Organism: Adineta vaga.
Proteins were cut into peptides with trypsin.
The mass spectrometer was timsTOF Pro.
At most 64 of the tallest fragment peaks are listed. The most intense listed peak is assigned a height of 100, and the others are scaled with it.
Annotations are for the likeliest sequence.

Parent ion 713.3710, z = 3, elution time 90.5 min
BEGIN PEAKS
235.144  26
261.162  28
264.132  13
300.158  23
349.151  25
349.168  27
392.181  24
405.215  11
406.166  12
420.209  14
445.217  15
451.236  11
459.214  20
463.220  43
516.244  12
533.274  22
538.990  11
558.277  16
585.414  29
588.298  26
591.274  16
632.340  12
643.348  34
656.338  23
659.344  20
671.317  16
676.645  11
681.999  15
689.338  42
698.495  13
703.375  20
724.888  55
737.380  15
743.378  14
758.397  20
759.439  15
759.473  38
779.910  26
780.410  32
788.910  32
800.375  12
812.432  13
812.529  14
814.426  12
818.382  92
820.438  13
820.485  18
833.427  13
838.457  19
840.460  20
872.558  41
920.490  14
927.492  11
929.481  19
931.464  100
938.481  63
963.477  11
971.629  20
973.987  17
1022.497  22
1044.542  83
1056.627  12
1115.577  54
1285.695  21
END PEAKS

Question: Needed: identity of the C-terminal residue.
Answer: R = arginine.

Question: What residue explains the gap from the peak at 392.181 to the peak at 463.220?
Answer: The separation is 71.039, consistent with alanine (A) at residue mass 71.037.

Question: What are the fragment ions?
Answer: 235.144 (a2); 300.158 (internal VEA); 349.151 (internal QYG); 392.181 (b3); 405.215 (internal YGLA); 445.217 (b4-18); 451.236 (y3); 463.220 (b4); 588.298 (y4); 643.348 (y11(2+)); 671.317 (y5-18); 689.338 (y5); 724.888 (y12(2+)); 779.910 (y13-18(2+)); 780.410 (y13-17(2+)); 788.910 (y13(2+)); 800.375 (y6-18); 818.382 (y6); 838.457 (y14(2+)); 929.481 (y16-18(2+)); 931.464 (y7); 938.481 (y16(2+)); 973.987 (b17-17(2+)); 1044.542 (y8); 1115.577 (y9); 1285.695 (y11)

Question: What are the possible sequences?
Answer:
- YVEAVQYGLAILETHFER 99%

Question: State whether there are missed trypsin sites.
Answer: None were missed.

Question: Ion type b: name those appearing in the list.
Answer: b3 and b4.

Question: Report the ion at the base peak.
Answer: Ion: y7. m/z: 931.464. Corresponds to the last 7 residues (LETHFER), charge 1+.